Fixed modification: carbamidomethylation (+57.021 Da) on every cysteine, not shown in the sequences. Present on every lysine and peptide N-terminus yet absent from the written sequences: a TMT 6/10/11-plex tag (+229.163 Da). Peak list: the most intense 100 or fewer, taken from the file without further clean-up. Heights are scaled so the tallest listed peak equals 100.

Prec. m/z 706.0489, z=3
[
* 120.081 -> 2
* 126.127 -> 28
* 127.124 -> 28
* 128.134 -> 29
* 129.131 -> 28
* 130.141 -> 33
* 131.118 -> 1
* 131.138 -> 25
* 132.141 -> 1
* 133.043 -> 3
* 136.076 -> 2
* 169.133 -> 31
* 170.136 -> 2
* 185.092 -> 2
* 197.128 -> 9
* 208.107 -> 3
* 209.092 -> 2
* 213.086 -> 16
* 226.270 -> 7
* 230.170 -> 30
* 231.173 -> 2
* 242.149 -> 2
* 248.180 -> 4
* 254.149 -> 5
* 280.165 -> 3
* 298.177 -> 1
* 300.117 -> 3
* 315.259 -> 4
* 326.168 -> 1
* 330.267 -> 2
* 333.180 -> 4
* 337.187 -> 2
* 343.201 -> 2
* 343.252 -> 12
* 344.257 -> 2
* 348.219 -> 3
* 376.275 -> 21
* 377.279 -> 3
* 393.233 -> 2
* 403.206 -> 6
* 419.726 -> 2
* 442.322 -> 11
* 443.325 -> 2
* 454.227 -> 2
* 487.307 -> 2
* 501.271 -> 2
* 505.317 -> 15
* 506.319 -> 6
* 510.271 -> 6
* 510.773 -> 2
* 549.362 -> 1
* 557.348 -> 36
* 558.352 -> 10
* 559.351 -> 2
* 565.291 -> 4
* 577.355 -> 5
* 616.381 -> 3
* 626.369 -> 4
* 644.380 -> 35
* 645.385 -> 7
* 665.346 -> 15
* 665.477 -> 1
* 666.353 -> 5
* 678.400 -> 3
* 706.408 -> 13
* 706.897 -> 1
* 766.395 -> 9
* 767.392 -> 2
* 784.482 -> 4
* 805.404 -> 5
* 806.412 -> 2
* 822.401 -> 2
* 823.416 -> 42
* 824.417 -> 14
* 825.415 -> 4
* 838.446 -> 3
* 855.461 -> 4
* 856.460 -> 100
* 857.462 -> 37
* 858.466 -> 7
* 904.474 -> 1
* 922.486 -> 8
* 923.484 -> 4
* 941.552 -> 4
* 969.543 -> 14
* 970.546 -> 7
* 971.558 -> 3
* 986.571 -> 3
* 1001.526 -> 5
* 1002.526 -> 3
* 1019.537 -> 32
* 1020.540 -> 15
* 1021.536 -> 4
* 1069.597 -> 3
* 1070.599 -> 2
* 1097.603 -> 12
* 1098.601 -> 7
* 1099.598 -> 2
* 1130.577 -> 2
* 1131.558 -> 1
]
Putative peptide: LVDSPDIQPVGTCEK, firm, 99%
Modified residues: only the fixed ones; Formula: C86[13C]8H156N20[15N]2O30S; Explained intensity: 91%; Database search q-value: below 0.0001; Protein match: Sex comb on midleg-like protein 2 (SCML2, Q9UQR0); Residues: 109-123; Species: Homo sapiens
Peak annotations:
| m/z | ion |
|---|---|
| 376.28 | y1+ |
| 505.32 | y2+ |
| 665.35 | y3+ |
| 333.18 | y3++ |
| 766.40 | y4+ |
| 823.42 | y5+ |
| 922.49 | y6+ |
| 1019.54 | y7+ |
| 510.27 | y7++ |
| 343.25 | b1+ |
| 442.32 | b2+ |
| 557.35 | b3+ |
| 644.38 | b4+ |
| 856.46 | b6+ |
| 969.54 | b7+ |
| 1097.60 | b8+ |
| 487.31 | y2-H2O+ |
| 805.40 | y5-H2O+ |
| 403.21 | y5-H2O++ |
| 904.47 | y6-H2O+ |
| 1001.53 | y7-H2O+ |
| 501.27 | y7-H2O++ |
| 1130.58 | y8-NH3+ |
| 565.29 | y8-H2O++ |
| 626.37 | b4-H2O+ |
| 838.45 | b6-H2O+ |
| 315.26 | a1+ |
| 616.38 | a4+ |
| 941.55 | a7+ |
| 169.13 | int. PV-CO |
| 185.09 | int. SP |
| 197.13 | int. PV |
| 213.09 | int. PD |
| 242.15 | int. IQ |
| 254.15 | int. PVG |
| 300.12 | int. DSP |
| 326.17 | int. PDI |
| 454.23 | int. PDIQ |
| 133.04 | Imm-C(cam) |
| 230.17 | intact tag |
| 126.13 | tag reporter |
| 127.12 | tag reporter |
| 128.13 | tag reporter |
| 129.13 | tag reporter |
| 130.14 | tag reporter |
| 131.14 | tag reporter |
| 132.14 | tag reporter isotope |
| 170.14 | int. PV-CO isotope |
| 231.17 | intact tag isotope |
| 344.26 | b1+ isotope |
| 377.28 | y1+ isotope |
| 443.33 | b2+ isotope |
| 506.32 | y2+ isotope |
| 510.77 | y7++ isotope |
| 558.35 | b3+ isotope |
| 559.35 | b3+ 2nd isotope |
| 645.39 | b4+ isotope |
| 666.35 | y3+ isotope |
| 767.39 | y4+ isotope |
| 806.41 | y5-H2O+ isotope |
| 824.42 | y5+ isotope |
| 825.42 | y5+ 2nd isotope |
| 857.46 | b6+ isotope |
| 858.47 | b6+ 2nd isotope |
| 923.48 | y6+ isotope |
| 970.55 | b7+ isotope |
| 971.56 | b7+ 2nd isotope |
| 1002.53 | y7-H2O+ isotope |
| 1020.54 | y7+ isotope |
| 1021.54 | y7+ 2nd isotope |
| 1098.60 | b8+ isotope |
| 1099.60 | b8+ 2nd isotope |

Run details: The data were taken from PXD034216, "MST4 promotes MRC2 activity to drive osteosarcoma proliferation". The sample was obtained from Homo sapiens. Experimental condition: strain: SaOS-2; material: osteosarcoma cells; tmt mix: MST4 overexpression and empty vector control, three replicates each. Protease for the digest: trypsin. Fragmentation by HCD; spectra measured on Orbitrap Fusion.